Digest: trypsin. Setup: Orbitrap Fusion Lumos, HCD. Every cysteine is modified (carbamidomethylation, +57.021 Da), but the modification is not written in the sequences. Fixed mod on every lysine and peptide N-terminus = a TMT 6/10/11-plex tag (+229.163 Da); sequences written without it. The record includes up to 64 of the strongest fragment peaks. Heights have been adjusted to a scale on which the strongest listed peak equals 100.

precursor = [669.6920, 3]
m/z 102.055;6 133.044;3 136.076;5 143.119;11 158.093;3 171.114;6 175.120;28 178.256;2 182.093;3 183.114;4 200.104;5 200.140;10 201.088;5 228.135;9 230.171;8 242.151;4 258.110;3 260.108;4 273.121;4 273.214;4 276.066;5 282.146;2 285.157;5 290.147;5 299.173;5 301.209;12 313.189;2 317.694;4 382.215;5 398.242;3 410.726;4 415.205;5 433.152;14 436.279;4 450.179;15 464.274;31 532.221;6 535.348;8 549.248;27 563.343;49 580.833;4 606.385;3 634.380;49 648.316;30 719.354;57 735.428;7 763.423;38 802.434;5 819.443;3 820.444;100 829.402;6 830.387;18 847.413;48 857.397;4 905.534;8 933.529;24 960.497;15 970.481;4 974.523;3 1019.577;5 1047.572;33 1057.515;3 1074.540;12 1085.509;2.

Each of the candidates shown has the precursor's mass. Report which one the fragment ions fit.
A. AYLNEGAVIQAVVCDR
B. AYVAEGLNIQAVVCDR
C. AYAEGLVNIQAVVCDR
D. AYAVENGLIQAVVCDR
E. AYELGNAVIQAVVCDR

Answer: B
How many b and y ions match? 12 for A, 17 for B, 13 for C, 13 for D and 12 for E.

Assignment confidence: 99%
Fragment ions: y1 at 175.120; y2 at 290.147; y3 at 450.179; y4 at 549.248; y5 at 648.316; y6 at 719.354; y7 at 847.413; y8 at 960.497; y9 at 1074.540; b1 at 301.209; b2 at 464.274; b3 at 563.343; b4 at 634.380; b5 at 763.423; b6 at 820.444; b7 at 933.529; b8 at 1047.572; y1-NH3 at 158.093; y2-NH3 at 273.121; y3-NH3 at 433.152; y4-NH3 at 532.221; y7-H2O at 829.402; y7-NH3 at 830.387; y7-H2O 2+ at 415.205; y9-NH3 at 1057.515; b6-H2O at 802.434; a1 at 273.214; a2 at 436.279; a3 at 535.348; a4 at 606.385; a5 at 735.428; a7 at 905.534; a8 at 1019.577; int. VA-CO at 143.119; int. VA at 171.114; int. QA at 200.104; int. LN-CO at 200.140; int. AE at 201.088; int. LN at 228.135; int. IQ at 242.151; int. AEG at 258.110; int. VC at 260.108; int. CD at 276.066; int. GLN at 285.157; int. QAV at 299.173; int. IQA at 313.189; int. GLNI at 398.242; Imm-E at 102.055; Imm-C(cam) at 133.044; Imm-Y at 136.076; tag ion at 230.171